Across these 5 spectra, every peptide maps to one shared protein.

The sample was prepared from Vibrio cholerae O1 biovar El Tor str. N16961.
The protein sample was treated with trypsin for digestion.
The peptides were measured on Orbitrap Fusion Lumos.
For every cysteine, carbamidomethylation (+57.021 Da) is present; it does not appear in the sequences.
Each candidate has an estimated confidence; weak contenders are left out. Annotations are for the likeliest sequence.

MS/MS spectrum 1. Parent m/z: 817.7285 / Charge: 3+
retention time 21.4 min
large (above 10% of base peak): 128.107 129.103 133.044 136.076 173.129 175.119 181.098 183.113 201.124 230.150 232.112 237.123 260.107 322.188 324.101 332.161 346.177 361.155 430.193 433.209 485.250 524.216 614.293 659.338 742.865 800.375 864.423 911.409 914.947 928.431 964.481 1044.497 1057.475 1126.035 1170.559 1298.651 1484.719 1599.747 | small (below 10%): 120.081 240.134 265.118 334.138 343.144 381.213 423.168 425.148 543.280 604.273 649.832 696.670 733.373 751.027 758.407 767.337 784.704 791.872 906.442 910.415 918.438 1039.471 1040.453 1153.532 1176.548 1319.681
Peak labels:
y1 +R: 175.119
y2 +F: 322.188
y3 +Y: 485.250
y4 +E: 614.293
y5 +W: 800.375
y6 +Q: 928.431
y7 +E: 1057.475
y8 +I: 1170.559
y9 +K: 1298.651
y9 2+: 649.832
y11 +GE: 1484.719
y11 2+: 742.865
y12 +D: 1599.747
y13 2+ +K: 864.423
y14 2+ +T: 914.947
y15 2+ +V: 964.481
y16 2+ +C: 1044.497
y16 3+: 696.670
y17 2+ +Y: 1126.035
y18 2+ +T: 1176.548
y18 3+: 784.704
b2 +VT: 201.124
b4 +YC: 524.216
y6-H2O: 910.415
y6-NH3: 911.409
y7-H2O: 1039.471
y7-NH3: 1040.453
y14-NH3 2+: 906.442
b2-H2O: 183.113
b3-H2O: 346.177
a2: 173.129
int TK: 230.150
int CV-CO: 232.112
int TY-CO: 237.123
int CV: 260.107
int TY: 265.118
int YC: 324.101
int CVT-H2O: 343.144
int CVT: 361.155
int YCV: 423.168
int TYC: 425.148
int KDGE: 430.193
immonium F: 120.081
immonium C(cam): 133.044
immonium Y: 136.076
Best hit: VTYCVTKDGEKIEQWEYFR (high)

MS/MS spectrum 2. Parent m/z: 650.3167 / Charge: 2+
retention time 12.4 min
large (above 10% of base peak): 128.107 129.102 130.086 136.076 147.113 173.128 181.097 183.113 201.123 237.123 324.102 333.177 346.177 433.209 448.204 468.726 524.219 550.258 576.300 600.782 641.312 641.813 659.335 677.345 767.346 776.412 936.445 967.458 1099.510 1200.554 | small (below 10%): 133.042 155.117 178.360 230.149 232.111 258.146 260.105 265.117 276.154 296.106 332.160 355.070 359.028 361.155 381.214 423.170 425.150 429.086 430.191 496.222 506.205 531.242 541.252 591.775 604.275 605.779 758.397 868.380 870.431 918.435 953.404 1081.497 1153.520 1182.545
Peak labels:
y1 +K: 147.113
y2 +E: 276.154
y3 +G: 333.177
y4 +D: 448.204
y5 +K: 576.300
y6 +T: 677.345
y7 +V: 776.412
y8 +C: 936.445
y8 2+: 468.726
y9 +Y: 1099.510
y9 2+: 550.258
y10 +T: 1200.554
y10 2+: 600.782
b2 +VT: 201.123
b4 +YC: 524.219
b8: 967.458
b10 +GE: 1153.520
y1-H2O: 129.102
y1-NH3: 130.086
y2-H2O: 258.146
y4-H2O: 430.191
y6-H2O: 659.335
y7-H2O: 758.397
y8-H2O: 918.435
y9-H2O: 1081.497
y9-H2O 2+: 541.252
y10-H2O: 1182.545
y10-H2O 2+: 591.775
b2-H2O: 183.113
b3-H2O: 346.177
b4-H2O: 506.205
a2: 173.128
a4: 496.222
precursor-H2O 2+: 641.312
int TK: 230.149
int CV-CO: 232.111
int TY-CO: 237.123
int CV: 260.105
int TY: 265.117
int YC-CO: 296.106
int YC: 324.102
int CVT: 361.155
int YCV: 423.170
int TYC: 425.150
immonium C(cam): 133.042
immonium Y: 136.076
precursor-H2O 2+ isotope: 641.813
Best hit: VTYCVTKDGEK (high)

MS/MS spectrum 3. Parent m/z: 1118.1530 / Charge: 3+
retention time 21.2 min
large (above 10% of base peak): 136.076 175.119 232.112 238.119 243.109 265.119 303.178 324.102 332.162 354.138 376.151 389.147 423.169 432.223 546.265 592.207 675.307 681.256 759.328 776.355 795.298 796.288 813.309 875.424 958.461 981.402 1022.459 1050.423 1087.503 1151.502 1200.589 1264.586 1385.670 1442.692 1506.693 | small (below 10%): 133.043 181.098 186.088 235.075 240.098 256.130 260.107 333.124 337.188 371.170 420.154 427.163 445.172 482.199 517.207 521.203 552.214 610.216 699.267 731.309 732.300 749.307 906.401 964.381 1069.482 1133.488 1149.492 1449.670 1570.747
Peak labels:
y1 +R: 175.119
y2 +Q: 303.178
y3 +E: 432.223
y4 +N: 546.265
y5 +E: 675.307
y6 +T: 776.355
y7 +V: 875.424
y8 +M[Oxidation]: 1022.459
y9 +E: 1151.502
y10 +L: 1264.586
y12 +GQ: 1449.670
y13 +G: 1506.693
b6: 699.267
b7 +N: 813.309
b9 +PA: 981.402
y6-NH3: 759.328
y8-CH4SO: 958.461
y9-CH4SO: 1087.503
y9-H2O: 1133.488
y10-CH4SO: 1200.589
y12-CH4SO: 1385.670
y13-CH4SO: 1442.692
y14-CH4SO: 1570.747
b3-H2O: 376.151
b5-H2O: 610.216
b6-H2O: 681.256
b7-CH4SO: 749.307
b7-H2O: 795.298
b7-NH3: 796.288
b9-NH3: 964.381
b10-H2O: 1050.423
b11-H2O: 1149.492
a2: 265.119
int AN: 186.088
int CV-CO: 232.112
int SM[Oxidation]: 235.075
int PAS-H2O: 238.119
int QGG: 243.109
int PAS: 256.130
int CV: 260.107
int YC: 324.102
int M[Oxidation]AN: 333.124
int QGGQ: 371.170
int CVE: 389.147
int SM[Oxidation]AN: 420.154
int VYC: 423.169
int CVEQ: 517.207
int YCVE: 552.214
immonium C(cam): 133.043
immonium Y: 136.076
Best hit: EYTSM[Oxidation]ANPASVYCVEQGGQLEM[Oxidation]VTENEQR (high)

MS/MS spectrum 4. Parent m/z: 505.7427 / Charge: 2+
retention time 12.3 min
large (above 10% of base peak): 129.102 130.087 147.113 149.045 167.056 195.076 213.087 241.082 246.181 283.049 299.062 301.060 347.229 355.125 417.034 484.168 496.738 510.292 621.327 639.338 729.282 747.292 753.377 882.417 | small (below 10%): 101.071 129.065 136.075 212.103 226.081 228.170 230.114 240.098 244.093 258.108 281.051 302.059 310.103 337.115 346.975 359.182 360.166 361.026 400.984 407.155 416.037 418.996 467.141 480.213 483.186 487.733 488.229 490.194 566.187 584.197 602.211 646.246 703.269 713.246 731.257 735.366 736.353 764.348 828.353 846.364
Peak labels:
y1 +K: 147.113
y2 +V: 246.181
y3 +T: 347.229
y4 +Y: 510.292
y5 +E: 639.338
y6 +N: 753.377
y7 +E: 882.417
b2 +QE: 258.108
y1-H2O: 129.102
y1-NH3: 130.087
y2-H2O: 228.170
y5-H2O: 621.327
y6-H2O: 735.366
y6-NH3: 736.353
b2-H2O: 240.098
b2-NH3: 241.082
b3-NH3: 355.125
b4-H2O: 483.186
b4-NH3: 484.168
b5-H2O: 646.246
b6-H2O: 747.292
b7-H2O: 846.364
a1: 101.071
a2: 230.114
precursor-H2O 2+: 496.738
int EN-H2O: 226.081
int EN: 244.093
int NEY: 407.155
immonium Y: 136.075
Best hit: QENEYTVK (high)

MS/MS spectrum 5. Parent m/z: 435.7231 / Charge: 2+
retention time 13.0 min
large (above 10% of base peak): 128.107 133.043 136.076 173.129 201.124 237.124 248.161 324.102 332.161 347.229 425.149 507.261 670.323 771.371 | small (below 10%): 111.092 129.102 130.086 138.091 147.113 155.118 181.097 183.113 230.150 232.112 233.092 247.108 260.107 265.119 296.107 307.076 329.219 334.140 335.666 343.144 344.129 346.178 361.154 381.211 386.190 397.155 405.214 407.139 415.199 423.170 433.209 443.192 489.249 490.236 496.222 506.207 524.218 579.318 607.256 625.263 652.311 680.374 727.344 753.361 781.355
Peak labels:
y1 +K: 147.113
y2 +T: 248.161
y3 +V: 347.229
y4 +C: 507.261
y5 +Y: 670.323
y5 2+: 335.666
y6 +T: 771.371
y6 2+: 386.190
b2 +VT: 201.124
b4 +YC: 524.218
y1-H2O: 129.102
y1-NH3: 130.086
y2-H2O: 230.150
y3-H2O: 329.219
y4-H2O: 489.249
y4-NH3: 490.236
y5-H2O: 652.311
y6-H2O: 753.361
b2-H2O: 183.113
b3-H2O: 346.178
b4-H2O: 506.207
a2: 173.129
a4: 496.222
int CV-CO: 232.112
int TY-CO: 237.124
int TY-H2O: 247.108
int CV: 260.107
int TY: 265.119
int YC-CO: 296.107
int YC: 324.102
int CVT-H2O: 343.144
int CVT: 361.154
int TYC-H2O: 407.139
int YCV: 423.170
int TYC: 425.149
immonium C(cam): 133.043
immonium Y: 136.076
Best hit: VTYCVTK (high)

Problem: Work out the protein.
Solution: Hemolysin (VC_A0594, B1B1N2).

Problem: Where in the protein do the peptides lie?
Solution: QENEYTVK (32-39), EYTSMANPASVYCVEQGGQLEMVTENEQR (40-68), VTYCVTK (69-75), VTYCVTKDGEK (69-79), VTYCVTKDGEKIEQWEYFR (69-87).

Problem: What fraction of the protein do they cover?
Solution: Coverage 60% (56/93 residues).